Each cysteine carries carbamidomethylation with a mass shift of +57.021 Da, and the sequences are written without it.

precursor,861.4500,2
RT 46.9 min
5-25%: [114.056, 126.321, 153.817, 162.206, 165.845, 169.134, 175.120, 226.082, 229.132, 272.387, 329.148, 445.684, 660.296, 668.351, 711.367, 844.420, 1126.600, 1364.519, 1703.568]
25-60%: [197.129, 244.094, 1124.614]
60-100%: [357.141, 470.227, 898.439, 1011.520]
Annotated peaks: 114.06 -> b1, 175.12 -> y1, 226.08 -> internal EN-H2O, 244.09 -> internal EN, 329.15 -> a3, 357.14 -> b3, 470.23 -> b4, 668.35 -> y5, 711.37 -> b6, 898.44 -> y7, 1011.52 -> y8, 1124.61 -> y9
Putative IDs: {"[Acetyl]-AENLQLLTENELHR": "99%"}
Mods: acetylation on the N-terminus; Elemental formula: C73H120N22O26; Monoisotopic mass: 1720.8744 Da; Precursor error: +6.4 ppm; Protein: Protein HEXIM1 (HEXIM1, O94992); Organism: Homo sapiens; Observed mass: 1720.885 Da; Order taken from the database: E2-N3, T8-E9, N10-H13

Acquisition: The biological material was derived from Homo sapiens. Digestion enzyme: trypsin. Ions fragmented via HCD.